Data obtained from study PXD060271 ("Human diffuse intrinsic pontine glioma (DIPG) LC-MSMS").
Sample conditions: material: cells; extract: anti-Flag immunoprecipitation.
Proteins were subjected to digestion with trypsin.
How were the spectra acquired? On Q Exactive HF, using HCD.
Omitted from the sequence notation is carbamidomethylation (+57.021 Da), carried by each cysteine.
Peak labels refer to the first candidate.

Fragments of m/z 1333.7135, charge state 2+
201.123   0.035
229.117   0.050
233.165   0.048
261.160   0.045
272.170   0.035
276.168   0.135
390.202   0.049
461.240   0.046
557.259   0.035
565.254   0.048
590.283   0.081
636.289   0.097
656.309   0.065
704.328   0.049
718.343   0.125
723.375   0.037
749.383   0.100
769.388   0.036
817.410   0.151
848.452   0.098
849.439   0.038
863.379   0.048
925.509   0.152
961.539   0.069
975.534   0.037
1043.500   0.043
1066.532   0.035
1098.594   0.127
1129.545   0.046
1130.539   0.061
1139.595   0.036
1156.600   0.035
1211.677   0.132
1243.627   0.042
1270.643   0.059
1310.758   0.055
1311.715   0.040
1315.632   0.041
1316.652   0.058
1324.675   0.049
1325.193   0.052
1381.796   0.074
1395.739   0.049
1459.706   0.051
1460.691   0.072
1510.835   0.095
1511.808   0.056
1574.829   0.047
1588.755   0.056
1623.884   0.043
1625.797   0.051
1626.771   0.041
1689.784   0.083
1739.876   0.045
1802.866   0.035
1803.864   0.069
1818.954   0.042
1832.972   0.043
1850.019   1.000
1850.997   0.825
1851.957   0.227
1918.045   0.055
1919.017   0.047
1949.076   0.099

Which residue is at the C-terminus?
Arginine (R)

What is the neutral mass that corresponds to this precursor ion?
Take the m/z, subtract 1.00728, multiply what remains by 2, and you get 2665.412 Da.

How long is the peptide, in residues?
24 residues long.

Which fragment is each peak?
y(2)+ +TR 276.168
y(5)+ +SSD 565.254
y(6)+ +A 636.289
y(7)+ +I 749.383
y(8)+ +V 848.452
y(9)+ +L 961.539
y(10)+ +H 1098.594
y(11)+ +L 1211.677
y(12)+ +V 1310.758
y(13)+ +A 1381.796
y(14)+ +E 1510.835
y(15)+ +L 1623.884
y(17)+ +PE 1850.019
y(17)++ 925.509
y(18)+ +V 1949.076
b(2)+ +FI 261.160
b(3)+ +E 390.202
b(4)+ +A 461.240
b(5)+ +E 590.283
b(6)+ +Q 718.343
b(7)+ +V 817.410
b(9)+ +PE 1043.500
b(10)+ +L 1156.600
b(16)+ 1818.954
b(17)+ +V 1918.045
y(17)-NH3+ 1832.972
a(2)+ 233.165
precursor-H2O++ 1324.675
precursor-NH3++ 1325.193

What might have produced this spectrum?
FIEAEQVPELEAVLHLVIASSDTR
Estimated confidence: confident, 99%
Alternatives: none close

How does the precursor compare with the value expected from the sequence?
Error +6.1 ppm vs. calculated m/z 1333.7054.